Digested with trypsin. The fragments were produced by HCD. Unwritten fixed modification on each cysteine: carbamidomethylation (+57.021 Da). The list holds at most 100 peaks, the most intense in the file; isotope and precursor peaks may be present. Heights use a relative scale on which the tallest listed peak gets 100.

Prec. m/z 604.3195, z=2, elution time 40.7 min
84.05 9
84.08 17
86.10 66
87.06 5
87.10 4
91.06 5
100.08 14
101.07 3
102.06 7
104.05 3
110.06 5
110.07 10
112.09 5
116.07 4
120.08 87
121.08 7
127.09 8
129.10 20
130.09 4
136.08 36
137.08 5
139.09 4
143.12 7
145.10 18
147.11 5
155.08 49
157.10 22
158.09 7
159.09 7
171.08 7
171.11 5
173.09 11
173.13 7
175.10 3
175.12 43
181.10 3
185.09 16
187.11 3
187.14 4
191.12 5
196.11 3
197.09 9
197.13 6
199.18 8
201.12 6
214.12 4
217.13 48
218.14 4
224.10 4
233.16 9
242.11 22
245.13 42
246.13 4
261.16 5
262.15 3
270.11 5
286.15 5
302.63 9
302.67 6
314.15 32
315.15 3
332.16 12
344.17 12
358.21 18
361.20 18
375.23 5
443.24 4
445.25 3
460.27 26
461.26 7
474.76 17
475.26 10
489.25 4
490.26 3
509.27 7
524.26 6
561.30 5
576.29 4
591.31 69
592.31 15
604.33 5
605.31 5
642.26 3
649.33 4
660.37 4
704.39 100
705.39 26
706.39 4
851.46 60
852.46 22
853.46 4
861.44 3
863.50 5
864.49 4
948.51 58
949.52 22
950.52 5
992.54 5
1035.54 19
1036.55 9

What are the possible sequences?
- ATSPFLMVWR (very strong)

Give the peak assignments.
175.12  y_1
361.20  y_2
460.27  y_3
591.31  y_4
704.39  y_5
851.46  y_6
948.51  y_7
474.76  y_7++
1035.54  y_8
173.09  b_2
158.09  y_1-NH3
344.17  y_2-NH3
443.24  y_3-NH3
509.27  y_8-H2O++
155.08  b_2-H2O
242.11  b_3-H2O
145.10  a_2
157.10  int SP-CO
185.09  int SP
217.13  int PF-CO
233.16  int FL-CO
245.13  int PF
261.16  int FL
286.15  int VW
314.15  int SPF-H2O
332.16  int SPF
358.21  int PFL
489.25  int PFLM
86.10  imm. L/I
104.05  imm. M
112.09  imm. R-NH3
120.08  imm. F
159.09  imm. W
87.10  imm. L/I iso1
121.08  imm. F iso1
218.14  int PF-CO iso1
246.13  int PF iso1
315.15  int SPF-H2O iso1
475.26  y_7++ iso1
592.31  y_4 iso1
705.39  y_5 iso1
706.39  y_5 iso2
852.46  y_6 iso1
949.52  y_7 iso1
950.52  y_7 iso2
1036.55  y_8 iso1

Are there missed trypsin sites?
None.